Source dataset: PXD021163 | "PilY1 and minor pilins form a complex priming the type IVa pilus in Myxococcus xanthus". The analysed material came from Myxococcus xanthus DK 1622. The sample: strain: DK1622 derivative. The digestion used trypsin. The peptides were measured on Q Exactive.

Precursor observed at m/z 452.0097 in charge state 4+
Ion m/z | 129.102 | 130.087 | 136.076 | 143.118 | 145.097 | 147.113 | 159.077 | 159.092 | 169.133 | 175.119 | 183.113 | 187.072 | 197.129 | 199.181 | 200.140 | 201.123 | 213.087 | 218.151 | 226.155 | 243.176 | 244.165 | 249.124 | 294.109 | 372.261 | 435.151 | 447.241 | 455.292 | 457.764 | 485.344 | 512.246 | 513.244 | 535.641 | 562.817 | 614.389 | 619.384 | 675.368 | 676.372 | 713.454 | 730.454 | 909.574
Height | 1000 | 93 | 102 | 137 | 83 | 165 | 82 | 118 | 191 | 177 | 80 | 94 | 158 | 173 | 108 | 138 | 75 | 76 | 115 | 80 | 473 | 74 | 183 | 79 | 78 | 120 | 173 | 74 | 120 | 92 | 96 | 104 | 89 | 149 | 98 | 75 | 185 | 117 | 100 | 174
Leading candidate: NPDAAVEAKPVVELKPK, confident
Modifications: none; Elemental formula: C81H137N21O25; Error: +0.1 ppm; Explained intensity: 48%; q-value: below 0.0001; From protein: DEAD/DEAH box helicase (MXAN_4573, Q1D3N2); Location: 708-724; Measured neutral mass: 1804.010 Da; Order not shown by the fragments: N1-V6, E7-K9, P10-V11
Identified fragments:
y1-H2O 129.102
y2 244.165
y8 909.574
y8^2+ 455.292
y1 147.113
y5 614.389
y4 485.344
y6 713.454
y2-H2O 226.155
y11^2+ 619.384
y1-NH3 130.087
y4^2+ 243.176
y3 372.261